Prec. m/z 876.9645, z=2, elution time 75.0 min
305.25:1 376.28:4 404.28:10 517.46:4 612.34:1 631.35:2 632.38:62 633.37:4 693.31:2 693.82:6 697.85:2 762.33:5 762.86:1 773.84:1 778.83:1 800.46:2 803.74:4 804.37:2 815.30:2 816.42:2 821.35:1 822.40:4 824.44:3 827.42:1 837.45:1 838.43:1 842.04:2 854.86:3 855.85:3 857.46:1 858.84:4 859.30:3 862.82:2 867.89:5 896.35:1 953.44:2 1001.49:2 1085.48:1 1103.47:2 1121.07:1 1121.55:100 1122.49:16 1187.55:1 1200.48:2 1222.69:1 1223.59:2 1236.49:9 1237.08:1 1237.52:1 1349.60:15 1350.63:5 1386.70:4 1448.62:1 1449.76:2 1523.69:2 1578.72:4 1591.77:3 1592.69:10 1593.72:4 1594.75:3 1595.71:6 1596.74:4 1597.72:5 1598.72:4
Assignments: 953.44: y8 | 1121.55: y10 | 1236.49: y11 | 1349.60: y12 | 404.28: b1 | 517.46: b2 | 632.38: b3 | 800.46: b5 | 857.46: b6 | 1001.49: b8 | 1350.63: b10 | 1449.76: b11 | 1578.72: b12 | 822.40: y6-17 | 1103.47: y10-18 | 376.28: a1 | 867.89: precursor-18^2 | 633.37: b3 M+1 | 1122.49: y10 M+1
Peptide call: (tmtpro)-VIDPAGGSWYVER
How sure: 99%
Calculated monoisotopic mass: 1751.9167 Da; Precursor error: -1.3 ppm; Explained intensity: 68%; Bond coverage: 9 of 12; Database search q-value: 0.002; Organism: Streptomyces formicae; Observed mass: 1751.914 Da

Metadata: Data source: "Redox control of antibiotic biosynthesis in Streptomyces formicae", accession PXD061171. The sample comes from Streptomyces formicae. Conditions of this sample: material: whole-cell biomass; medium: SFM agar; time: 5 days growth. Cleaved with trypsin. Instrument = Orbitrap Eclipse; fragmentation = CID. Fragment masses are of low resolution, good to about 0.5 m/z.